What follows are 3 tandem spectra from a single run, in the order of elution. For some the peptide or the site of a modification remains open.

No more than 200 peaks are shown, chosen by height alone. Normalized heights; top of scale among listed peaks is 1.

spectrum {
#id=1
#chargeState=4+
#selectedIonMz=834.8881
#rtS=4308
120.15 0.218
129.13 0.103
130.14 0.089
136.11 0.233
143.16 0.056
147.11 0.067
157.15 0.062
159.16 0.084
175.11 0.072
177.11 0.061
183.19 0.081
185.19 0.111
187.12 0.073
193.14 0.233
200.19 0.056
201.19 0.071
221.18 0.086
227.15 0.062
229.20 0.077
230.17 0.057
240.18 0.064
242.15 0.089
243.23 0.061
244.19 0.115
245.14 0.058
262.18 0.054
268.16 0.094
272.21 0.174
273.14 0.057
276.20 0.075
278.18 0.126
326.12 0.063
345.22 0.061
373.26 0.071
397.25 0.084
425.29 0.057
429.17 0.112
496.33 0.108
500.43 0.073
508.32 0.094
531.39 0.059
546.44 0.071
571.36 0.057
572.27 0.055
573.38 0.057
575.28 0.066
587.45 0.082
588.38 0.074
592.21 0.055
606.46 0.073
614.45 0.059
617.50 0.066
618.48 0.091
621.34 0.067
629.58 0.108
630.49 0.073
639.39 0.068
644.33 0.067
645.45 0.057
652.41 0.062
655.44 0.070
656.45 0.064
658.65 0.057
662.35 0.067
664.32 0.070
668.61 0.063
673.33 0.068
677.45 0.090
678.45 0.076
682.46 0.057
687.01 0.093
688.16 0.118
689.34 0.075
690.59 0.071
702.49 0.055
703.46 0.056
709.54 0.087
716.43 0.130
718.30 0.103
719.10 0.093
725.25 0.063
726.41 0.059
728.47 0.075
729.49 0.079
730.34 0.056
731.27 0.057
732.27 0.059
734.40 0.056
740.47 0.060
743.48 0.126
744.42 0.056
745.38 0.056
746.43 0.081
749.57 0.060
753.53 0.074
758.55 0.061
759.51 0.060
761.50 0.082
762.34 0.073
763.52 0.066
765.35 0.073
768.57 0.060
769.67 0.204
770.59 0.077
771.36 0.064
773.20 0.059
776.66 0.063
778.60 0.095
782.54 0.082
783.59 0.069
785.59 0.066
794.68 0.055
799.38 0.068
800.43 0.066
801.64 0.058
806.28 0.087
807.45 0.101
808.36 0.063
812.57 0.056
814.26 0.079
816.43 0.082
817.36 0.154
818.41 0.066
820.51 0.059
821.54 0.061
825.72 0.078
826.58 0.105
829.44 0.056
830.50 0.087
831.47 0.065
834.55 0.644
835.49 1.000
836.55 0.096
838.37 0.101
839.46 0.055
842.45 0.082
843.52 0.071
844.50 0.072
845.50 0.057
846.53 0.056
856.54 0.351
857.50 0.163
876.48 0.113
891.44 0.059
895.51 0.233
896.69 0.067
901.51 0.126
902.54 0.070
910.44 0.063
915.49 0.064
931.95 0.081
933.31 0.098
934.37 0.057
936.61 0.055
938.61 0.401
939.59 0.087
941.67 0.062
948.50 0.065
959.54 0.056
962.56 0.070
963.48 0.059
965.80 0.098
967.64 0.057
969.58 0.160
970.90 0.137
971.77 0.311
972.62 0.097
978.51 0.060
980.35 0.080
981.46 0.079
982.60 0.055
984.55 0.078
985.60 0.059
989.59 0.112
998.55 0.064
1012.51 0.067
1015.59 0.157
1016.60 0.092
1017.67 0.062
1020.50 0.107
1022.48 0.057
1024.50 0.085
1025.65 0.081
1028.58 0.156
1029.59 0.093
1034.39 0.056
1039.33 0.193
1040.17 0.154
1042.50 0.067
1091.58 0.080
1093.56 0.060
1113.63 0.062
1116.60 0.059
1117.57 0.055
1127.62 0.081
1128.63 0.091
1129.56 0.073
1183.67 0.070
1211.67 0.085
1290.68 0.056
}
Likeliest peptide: GYGFVEFDDYRDAEDAIDELNGKELLGER selected as M+1
Probability: 0.99
Order not fixed by the main ion series: G1-Y2, V5-E6, F7-D8, Y10-D12, A13-A16, I17-E19, L25-E28
Peaks accounted for:
120.15,immonium F
136.11,immonium Y
175.11,y1
193.14,a2
221.18,b2
278.18,b3
425.29,b4
587.45,y5
716.43,y6
743.48,y13(2+)
769.67,y20(3+)
844.50,y7
895.51,y23(3+)
901.51,y8
902.54,y8 M+1
915.49,b8
936.61,y17(2+)
1015.59,y9
1016.60,y9 M+1
1039.33,y27(3+)
1128.63,y10
1129.56,y10 M+1

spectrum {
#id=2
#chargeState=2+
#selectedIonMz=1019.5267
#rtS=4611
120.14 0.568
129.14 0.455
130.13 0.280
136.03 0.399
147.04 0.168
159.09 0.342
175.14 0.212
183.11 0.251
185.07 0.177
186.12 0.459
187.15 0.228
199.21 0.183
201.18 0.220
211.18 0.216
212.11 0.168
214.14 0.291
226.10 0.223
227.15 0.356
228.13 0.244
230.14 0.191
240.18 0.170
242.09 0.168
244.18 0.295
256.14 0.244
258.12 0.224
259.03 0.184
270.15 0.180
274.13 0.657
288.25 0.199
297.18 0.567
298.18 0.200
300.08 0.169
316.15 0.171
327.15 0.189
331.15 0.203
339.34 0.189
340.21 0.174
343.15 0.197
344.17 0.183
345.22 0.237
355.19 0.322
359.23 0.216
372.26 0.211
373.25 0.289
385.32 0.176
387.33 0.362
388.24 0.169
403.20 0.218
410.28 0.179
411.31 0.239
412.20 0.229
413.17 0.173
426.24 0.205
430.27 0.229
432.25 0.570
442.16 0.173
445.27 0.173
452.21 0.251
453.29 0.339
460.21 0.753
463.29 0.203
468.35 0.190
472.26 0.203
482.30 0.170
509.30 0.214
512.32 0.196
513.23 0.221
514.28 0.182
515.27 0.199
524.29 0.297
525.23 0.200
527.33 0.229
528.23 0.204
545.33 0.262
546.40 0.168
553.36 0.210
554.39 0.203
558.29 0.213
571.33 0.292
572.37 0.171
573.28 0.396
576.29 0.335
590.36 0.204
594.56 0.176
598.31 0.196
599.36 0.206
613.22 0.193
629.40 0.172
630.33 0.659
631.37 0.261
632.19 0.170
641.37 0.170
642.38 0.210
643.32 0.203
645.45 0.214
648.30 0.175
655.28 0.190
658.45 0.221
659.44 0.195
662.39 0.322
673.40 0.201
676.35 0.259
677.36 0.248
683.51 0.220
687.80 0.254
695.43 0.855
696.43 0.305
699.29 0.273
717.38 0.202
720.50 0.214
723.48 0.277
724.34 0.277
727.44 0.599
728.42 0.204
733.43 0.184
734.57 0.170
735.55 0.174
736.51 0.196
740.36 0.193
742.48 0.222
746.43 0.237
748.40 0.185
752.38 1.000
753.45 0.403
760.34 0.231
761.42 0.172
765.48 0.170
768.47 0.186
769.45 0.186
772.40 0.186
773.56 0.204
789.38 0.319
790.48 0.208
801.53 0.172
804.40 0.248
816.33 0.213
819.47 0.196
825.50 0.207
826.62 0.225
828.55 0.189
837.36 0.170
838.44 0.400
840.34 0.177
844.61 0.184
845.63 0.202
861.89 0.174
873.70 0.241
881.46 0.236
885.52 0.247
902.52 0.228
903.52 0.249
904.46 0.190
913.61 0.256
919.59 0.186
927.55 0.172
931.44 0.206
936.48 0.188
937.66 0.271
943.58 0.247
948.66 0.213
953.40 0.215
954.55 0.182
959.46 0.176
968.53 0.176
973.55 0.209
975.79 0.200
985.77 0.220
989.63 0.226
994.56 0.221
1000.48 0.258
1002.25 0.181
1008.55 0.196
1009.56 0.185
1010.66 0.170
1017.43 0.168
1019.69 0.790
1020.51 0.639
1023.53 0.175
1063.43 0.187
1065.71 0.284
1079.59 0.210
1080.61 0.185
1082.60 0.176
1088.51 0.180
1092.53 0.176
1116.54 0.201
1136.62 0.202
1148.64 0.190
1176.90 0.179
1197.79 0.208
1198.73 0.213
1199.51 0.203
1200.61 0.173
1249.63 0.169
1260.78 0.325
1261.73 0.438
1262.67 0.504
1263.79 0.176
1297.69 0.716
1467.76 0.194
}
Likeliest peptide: NVFDEAILAALEPPE[Carbamidomethyl]QPK
Probability: 0.40
Other possibilities: NVFDEAILAALE[Carbamidomethyl]PPEQPK - 0.35
Positional isomers that this scan does not fully resolve.
Peaks accounted for, assuming the first:
120.14,immonium F
129.14,y1-H2O
147.04,y1
186.12,a2
214.14,b2
244.18,y2
343.15,b3-H2O
372.26,y3
558.29,y4
648.30,a6
655.28,y5
676.35,b6
752.38,y6
753.45,y6 M+1
772.40,b7-NH3
789.38,b7
790.48,b7 M+1
881.46,y7
885.52,b8-NH3
902.52,b8
973.55,b9
994.56,y8
1065.71,y9
1136.62,y10
1249.63,y11

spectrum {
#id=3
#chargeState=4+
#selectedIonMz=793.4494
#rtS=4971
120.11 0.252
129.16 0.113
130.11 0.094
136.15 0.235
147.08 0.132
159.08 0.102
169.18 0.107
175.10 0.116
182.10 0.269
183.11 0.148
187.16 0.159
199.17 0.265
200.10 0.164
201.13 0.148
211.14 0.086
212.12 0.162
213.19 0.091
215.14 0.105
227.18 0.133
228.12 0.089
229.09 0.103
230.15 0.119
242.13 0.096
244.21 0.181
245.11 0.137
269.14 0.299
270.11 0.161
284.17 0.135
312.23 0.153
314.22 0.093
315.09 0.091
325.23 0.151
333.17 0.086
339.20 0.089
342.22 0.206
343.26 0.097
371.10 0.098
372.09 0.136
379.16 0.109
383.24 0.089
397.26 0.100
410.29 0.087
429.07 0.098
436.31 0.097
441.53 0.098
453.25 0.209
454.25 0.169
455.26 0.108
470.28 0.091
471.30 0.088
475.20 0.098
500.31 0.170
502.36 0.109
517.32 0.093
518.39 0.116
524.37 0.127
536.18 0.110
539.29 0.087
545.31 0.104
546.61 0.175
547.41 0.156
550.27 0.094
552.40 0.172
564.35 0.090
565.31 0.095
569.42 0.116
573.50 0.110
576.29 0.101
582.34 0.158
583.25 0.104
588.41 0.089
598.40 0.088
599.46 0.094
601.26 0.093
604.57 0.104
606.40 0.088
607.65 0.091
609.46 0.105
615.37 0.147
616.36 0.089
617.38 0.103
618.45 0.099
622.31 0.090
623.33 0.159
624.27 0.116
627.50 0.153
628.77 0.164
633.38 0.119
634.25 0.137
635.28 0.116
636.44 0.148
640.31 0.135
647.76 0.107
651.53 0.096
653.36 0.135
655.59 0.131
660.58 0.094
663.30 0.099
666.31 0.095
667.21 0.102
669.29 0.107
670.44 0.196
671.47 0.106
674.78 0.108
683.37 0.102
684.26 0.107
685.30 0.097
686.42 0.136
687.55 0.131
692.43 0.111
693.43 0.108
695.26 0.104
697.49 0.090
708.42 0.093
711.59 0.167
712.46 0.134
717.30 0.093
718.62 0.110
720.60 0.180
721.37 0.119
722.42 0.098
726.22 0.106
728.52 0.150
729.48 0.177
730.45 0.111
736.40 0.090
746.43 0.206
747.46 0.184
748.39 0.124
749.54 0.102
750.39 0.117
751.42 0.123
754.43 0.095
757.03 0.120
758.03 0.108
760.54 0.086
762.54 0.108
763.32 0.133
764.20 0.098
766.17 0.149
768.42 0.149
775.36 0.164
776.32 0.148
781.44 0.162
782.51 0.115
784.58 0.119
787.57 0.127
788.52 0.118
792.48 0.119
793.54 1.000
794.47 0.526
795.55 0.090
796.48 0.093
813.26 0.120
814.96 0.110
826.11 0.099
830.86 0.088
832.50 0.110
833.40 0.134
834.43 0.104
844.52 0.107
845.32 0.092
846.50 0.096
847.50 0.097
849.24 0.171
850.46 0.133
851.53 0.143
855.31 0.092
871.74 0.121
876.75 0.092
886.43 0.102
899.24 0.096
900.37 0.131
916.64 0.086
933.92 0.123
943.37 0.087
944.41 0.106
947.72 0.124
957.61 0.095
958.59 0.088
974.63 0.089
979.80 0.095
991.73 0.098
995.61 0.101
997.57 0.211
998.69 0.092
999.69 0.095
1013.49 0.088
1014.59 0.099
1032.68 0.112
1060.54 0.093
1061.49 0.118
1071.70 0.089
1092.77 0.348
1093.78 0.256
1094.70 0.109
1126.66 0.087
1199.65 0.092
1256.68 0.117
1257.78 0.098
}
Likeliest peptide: NDEE[Carbamidomethyl]LNKLLGGVTIAQGGVLPNIQAVLLPK
Probability: 0.15
Other possibilities: [Carbamidomethyl]-NDEELNKLLGGVTIAQGGVLPNIQAVLLPK - 0.10; NDE[Carbamidomethyl]ELNKLLGGVTIAQGGVLPNIQAVLLPK - 0.10
Positional isomers that this scan does not fully resolve.
Peaks accounted for, assuming the first:
147.08,y1
230.15,b2
244.21,y2
339.20,y3-H2O
470.28,y4
545.31,b4
569.42,y5
640.31,y6
768.42,y7
813.26,b15(2+)
900.37,b7
916.64,y18(2+)
933.92,b18(2+)
995.61,y9
1013.49,b8
1092.77,y10
1093.78,y10 M+1
1126.66,b9

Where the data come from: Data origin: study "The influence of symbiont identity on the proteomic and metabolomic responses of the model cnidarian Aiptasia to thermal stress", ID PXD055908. Organism of origin: Exaiptasia diaphana. Sample details: material: host tissue fraction (symbionts removed). Protein digestion was performed with trypsin. Acquired on Orbitrap Fusion Lumos with HCD. Fragment m/z values are accurate only to about 0.5.